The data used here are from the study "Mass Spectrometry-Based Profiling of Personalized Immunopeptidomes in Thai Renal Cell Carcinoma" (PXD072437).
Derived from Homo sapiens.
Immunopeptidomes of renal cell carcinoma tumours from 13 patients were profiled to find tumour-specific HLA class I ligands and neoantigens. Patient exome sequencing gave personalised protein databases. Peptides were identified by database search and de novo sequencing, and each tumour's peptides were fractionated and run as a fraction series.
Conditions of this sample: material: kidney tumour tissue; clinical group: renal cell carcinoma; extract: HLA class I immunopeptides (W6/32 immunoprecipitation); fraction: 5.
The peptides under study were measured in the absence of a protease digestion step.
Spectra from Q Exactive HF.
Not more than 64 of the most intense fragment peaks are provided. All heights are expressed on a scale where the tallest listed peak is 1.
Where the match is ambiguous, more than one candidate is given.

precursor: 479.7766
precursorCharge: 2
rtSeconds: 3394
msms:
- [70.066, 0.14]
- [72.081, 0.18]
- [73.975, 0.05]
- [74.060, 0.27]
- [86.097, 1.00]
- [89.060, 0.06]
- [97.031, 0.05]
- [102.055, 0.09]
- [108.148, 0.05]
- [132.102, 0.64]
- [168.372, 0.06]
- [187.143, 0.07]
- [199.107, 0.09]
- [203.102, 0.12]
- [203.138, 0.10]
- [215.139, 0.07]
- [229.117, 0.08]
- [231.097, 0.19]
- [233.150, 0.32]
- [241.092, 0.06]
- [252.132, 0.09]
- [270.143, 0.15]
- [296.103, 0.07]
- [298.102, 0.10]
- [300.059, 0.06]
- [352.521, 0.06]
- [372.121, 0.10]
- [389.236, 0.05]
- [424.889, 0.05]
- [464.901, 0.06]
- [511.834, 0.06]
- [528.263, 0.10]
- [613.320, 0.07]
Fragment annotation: 132.10 (y1 +I), 233.15 (y2 +T), 231.10 (b2 +TE), 613.32 (b6), 215.14 (y2-H2O), 74.06 (a1), 203.10 (a2), 199.11 (int PT), 270.14 (int PTA), 70.07 (imm. P), 86.10 (imm. L/I), 102.06 (imm. E)
Top candidate: TEIPTAITI [strong, 90%] or TLEPTALTI [very weak, 5%]
More than one sequence is compatible with the scan.
Mods: none
Theoretical neutral mass: 957.5383 Da
Precursor mass error: +0.4 ppm
Backbone bonds with an ion: 4 of 8
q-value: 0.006
Source protein: Inositol 1,4,5-trisphosphate-gated calcium channel ITPR3 (ITPR3, Q14573)
Residues: 804-812
Taxon: Homo sapiens
Precursor neutral mass: 957.539 Da